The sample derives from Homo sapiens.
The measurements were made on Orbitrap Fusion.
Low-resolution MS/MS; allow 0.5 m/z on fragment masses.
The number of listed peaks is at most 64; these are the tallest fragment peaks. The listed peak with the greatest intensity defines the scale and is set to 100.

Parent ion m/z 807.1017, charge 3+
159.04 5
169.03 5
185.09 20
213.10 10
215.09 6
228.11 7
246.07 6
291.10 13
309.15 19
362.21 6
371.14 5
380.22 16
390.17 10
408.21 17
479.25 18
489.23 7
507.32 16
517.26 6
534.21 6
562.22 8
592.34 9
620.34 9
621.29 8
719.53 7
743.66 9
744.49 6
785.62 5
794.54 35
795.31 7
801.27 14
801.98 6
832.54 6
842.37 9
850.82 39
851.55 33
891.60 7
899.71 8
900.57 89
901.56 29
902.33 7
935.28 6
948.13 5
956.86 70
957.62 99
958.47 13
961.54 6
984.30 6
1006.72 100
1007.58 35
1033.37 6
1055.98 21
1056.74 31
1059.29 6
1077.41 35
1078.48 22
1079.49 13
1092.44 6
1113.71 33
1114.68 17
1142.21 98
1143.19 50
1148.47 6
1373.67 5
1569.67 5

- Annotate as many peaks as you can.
  y1 185.09; y10 1077.41; y13++ 743.66; y14++ 794.54; y15++ 850.82; y16++ 900.57; y17++ 956.86; y18++ 1006.72; y19++ 1055.98; y20++ 1113.71; y21++ 1142.21; b3 309.15; b4 408.21; b5 507.32; b6 620.34; b7 719.53; b8 832.54; y14-H2O 1569.67; y16-H2O++ 891.60; y17-H2O++ 948.13; b3-H2O 291.10; b5-H2O 489.23; a4 380.22; a5 479.25; a6 592.34; b4-H2O or y6++ 390.17; y15-NH3++ or y15-H2O++ 842.37; precursor-H2O+++ 801.27; imm W 159.04; y10 M+1 1078.48

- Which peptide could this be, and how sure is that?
  K(+8.01)GDVVIVLTGWR(+10.01)PGSGFTNTMR(+10.01)
Confidence in the match: firm
Next best: n/a